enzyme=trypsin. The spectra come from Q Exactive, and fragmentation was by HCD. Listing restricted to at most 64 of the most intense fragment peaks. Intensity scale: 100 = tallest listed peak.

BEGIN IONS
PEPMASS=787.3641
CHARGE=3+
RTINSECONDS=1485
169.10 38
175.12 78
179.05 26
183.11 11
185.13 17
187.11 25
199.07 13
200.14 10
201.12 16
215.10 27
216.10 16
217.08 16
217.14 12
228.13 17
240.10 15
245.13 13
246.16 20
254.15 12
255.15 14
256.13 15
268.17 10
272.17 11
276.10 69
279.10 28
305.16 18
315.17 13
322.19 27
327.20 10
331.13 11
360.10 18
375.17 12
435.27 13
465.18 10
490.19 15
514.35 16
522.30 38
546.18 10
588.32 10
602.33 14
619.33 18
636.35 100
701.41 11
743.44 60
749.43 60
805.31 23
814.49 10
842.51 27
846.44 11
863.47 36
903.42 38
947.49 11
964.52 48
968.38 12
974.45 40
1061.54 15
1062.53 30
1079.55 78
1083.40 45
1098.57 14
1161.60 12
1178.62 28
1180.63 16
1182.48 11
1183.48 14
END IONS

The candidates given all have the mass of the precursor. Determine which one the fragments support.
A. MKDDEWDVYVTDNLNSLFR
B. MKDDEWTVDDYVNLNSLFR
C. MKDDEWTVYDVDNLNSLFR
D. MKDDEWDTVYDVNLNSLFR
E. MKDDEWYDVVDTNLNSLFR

E.

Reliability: 0.99
Labelled peaks:
636.35 y5
175.12 y1
1079.55 y9
749.43 y6
964.52 y8
1083.40 b8
522.30 y4
863.47 y7
1062.53 y9-NH3
279.10 internal-YD
1178.62 y10
322.19 y2
215.10 internal-DV
187.11 internal-DV-CO
305.16 y2-NH3
360.10 internal-DDE
228.13 internal-NL
217.08 internal-DT
216.10 internal-TN
201.12 internal-SL
490.19 b4
1061.54 y9-H2O
1183.48 b9 13C
315.17 internal-LNS
435.27 y3
199.07 internal-DT-H2O
1161.60 y10-NH3
375.17 b3
968.38 b7
846.44 y7-NH3
947.49 y8-NH3
331.13 internal-DTN
1182.48 b9
183.11 internal-SL-H2O
465.18 internal-WYD
546.18 internal-DDEW
200.14 internal-NL-CO